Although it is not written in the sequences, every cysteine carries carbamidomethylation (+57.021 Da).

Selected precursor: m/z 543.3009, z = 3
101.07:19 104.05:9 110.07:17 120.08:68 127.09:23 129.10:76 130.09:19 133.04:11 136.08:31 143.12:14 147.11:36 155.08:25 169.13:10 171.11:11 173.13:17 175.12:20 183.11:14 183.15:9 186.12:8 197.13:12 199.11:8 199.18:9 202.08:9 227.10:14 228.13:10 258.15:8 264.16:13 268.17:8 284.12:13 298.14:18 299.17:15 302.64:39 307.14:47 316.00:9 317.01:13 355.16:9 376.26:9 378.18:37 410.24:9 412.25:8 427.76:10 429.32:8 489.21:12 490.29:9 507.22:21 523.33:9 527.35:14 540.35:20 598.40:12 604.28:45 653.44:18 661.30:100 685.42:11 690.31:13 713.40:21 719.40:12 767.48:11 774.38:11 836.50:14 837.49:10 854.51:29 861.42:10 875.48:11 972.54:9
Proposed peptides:
1. KLGLQLNSLGPEACK, 0.99
Mods: only the fixed ones
Theoretical neutral mass: 1626.8763 Da
Bond coverage: 10 of 14
Protein: NLR family member X1 (NLRX1, Q86UT6)
Position in protein: 754-768
Residues the ladder does not order: K1-Q5
Peak assignments:
imm(Q)	101.07
GP-CO internal	127.09
y1-H2O	129.10
y1-NH3	130.09
imm(C(cam))	133.04
LG-CO internal	143.12
y1	147.11
GP internal	155.08
LG internal	171.11
PE-CO internal	199.11
NS internal	202.08
PE internal	227.10
LN internal	228.13
SLG internal	258.15
LGP internal	268.17
GPE internal	284.12
PEA internal	298.14
GLQ internal	299.17
y5(2+)	302.64
y2	307.14
GPEA internal	355.16
y3	378.18
LGLQ internal	412.25
b8(2+)	427.76
y4-H2O	489.21
y4	507.22
b5-NH3	523.33
b5	540.35
y5	604.28
b6	653.44
y6	661.30
b7	767.48
y7	774.38
b8-H2O	836.50
b8-NH3	837.49
b8	854.51
y8	861.42

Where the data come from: The sample derives from Homo sapiens. The sample: material: liver tissue; method: LC-MS/MS, Q Exactive HF. Enzyme: trypsin. MS2 fragmentation method: HCD.